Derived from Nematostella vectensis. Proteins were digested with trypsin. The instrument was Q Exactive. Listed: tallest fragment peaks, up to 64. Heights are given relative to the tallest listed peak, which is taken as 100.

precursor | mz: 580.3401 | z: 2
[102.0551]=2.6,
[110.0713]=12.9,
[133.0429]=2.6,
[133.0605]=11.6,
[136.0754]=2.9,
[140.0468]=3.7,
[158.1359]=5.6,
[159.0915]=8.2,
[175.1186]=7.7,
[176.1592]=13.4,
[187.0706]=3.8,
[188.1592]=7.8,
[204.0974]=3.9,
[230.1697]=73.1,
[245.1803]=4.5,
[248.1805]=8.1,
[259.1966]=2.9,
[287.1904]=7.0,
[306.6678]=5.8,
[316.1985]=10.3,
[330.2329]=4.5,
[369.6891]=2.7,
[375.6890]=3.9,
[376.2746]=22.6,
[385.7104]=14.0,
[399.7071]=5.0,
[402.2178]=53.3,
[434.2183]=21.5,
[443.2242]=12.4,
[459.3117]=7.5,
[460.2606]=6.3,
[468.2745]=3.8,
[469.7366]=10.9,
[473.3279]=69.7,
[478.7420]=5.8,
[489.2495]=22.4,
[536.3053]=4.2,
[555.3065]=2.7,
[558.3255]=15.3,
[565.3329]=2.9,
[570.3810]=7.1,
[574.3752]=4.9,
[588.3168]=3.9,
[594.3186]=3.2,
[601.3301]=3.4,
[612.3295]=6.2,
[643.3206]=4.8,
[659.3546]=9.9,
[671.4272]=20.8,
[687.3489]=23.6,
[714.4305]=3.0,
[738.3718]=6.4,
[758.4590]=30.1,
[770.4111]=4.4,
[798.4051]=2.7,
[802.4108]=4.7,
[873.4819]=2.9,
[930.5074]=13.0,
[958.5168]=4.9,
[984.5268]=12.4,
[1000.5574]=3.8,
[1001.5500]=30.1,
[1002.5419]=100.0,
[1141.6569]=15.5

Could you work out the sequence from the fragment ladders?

With m/z 580.3401 and charge 2+, the precursor has a neutral mass of 1158.666 Da.

y series, C-terminal residue first, counted from water plus a proton (19.018):
y1 376.2746: +357.2568 = K(+229.16)
y2 473.3279: +97.0533 = P
y3 574.3752: +101.0473 = T
y4 671.4272: +97.0520 = P
y5 758.4590: +87.0318 = S
y6 873.4819: +115.0229 = D
Beyond the last y ion, up to the whole peptide (MH+): 286.19 = G with the terminal +229.16

b series, read from the N-terminus, starting from a proton (1.007):
b1 287.1904: +286.1831 = G with the terminal +229.16
b2 402.2178: +115.0274 = D
b3 489.2495: +87.0317 = S
b5 687.3489: +198.0994 = a mass that would fit P + T
The whole peptide (MH+ - H2O) lies 454.31 above the last b ion, matching a mass that would fit K(+229.16) + P

Spectrum assigned to [+229.1629]-GDSPTPK[+229.1629] (calc. 1158.665 Da).

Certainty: confident, 99%
Fragment ions:
  376.2746 y1
  473.3279 y2
  574.3752 y3
  671.4272 y4
  758.4590 y5
  873.4819 y6
  287.1904 b1
  402.2178 b2
  489.2495 b3
  687.3489 b5
  259.1966 a1
  659.3546 a5
  230.1697 intact tag